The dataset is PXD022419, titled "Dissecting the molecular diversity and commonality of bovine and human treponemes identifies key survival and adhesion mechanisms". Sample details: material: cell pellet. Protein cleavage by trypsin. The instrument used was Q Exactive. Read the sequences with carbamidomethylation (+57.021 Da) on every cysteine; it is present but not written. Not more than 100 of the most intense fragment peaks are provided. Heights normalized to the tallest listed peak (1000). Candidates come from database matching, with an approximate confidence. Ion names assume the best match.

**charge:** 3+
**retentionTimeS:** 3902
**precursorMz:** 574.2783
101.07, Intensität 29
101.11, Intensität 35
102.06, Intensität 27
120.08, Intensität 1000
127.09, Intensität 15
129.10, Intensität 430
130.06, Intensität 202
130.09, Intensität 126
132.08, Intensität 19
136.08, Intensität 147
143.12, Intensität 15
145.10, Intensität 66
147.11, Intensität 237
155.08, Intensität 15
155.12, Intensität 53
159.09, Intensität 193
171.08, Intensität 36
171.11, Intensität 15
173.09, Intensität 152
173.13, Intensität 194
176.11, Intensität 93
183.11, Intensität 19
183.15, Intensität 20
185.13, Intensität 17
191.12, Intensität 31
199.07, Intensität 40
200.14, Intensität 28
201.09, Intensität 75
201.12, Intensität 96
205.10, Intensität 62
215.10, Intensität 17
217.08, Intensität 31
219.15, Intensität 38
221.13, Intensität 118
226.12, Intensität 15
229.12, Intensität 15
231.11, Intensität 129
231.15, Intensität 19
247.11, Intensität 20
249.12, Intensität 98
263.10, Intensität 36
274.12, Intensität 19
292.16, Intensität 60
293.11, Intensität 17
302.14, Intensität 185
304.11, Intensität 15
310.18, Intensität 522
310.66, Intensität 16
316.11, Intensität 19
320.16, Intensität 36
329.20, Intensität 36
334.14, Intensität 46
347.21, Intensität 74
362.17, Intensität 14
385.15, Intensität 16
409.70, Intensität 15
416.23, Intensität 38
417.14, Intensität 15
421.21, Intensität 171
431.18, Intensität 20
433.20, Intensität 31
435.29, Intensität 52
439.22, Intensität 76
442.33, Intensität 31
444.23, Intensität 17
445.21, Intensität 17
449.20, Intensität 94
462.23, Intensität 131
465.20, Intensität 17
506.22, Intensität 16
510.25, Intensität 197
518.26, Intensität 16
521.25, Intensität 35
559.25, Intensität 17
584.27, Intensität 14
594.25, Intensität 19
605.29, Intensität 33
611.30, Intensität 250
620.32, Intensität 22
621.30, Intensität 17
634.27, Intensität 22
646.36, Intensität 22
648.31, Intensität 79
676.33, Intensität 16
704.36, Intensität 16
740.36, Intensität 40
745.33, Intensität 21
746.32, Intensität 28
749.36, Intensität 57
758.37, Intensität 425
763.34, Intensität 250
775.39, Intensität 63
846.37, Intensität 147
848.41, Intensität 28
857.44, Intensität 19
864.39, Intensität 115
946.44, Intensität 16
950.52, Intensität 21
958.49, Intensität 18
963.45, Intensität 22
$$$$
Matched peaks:
  147.11 y1 +K
  310.18 y2 +Y
  439.22 y3 +E
  510.25 y4 +A
  611.30 y5 +T
  758.37 y6 +F
  857.44 y7 +V
  958.49 y8 +T
  200.14 b2 +KA
  347.21 b3 +F
  462.23 b4 +D
  648.31 b5 +W
  763.34 b6 +D
  864.39 b7 +T
  963.45 b8 +V
  129.10 y1-H2O
  130.09 y1-NH3
  292.16 y2-H2O
  421.21 y3-H2O
  740.36 y6-H2O
  621.30 y10-H2O^2+
  183.11 b2-NH3
  329.20 b3-H2O
  444.23 b4-H2O
  445.21 b4-NH3
  745.33 b6-H2O
  746.32 b6-NH3
  846.37 b7-H2O
  946.44 b8-NH3
  101.11 a1
  620.32 a5
  145.10 internal TA-CO
  155.08 internal TA-H2O
  173.09 internal TA
  173.13 internal TV-CO
  199.07 internal DT-H2O
  201.09 internal AE
  201.12 internal TV
  217.08 internal DT
  221.13 internal FT-CO
  231.11 internal FT-H2O
  249.12 internal FT
  263.10 internal FD
  293.11 internal EY
  320.16 internal FTA
  334.14 internal AFD
  417.14 internal DWD
  449.20 internal FTAE
  465.20 internal TAEY
  102.06 Imm-E
  120.08 Imm-F
  136.08 Imm-Y
  159.09 Imm-W
Proposed peptide: KAFDWDTVFTAEYK
Probability correct: 0.99
Could also be: -
Elemental formula: C82H113N17O24; Error: -0.8 ppm; Share of listed intensity explained: 80%; Cleavages seen: 12 of 13; Measured neutral mass: 1719.813 Da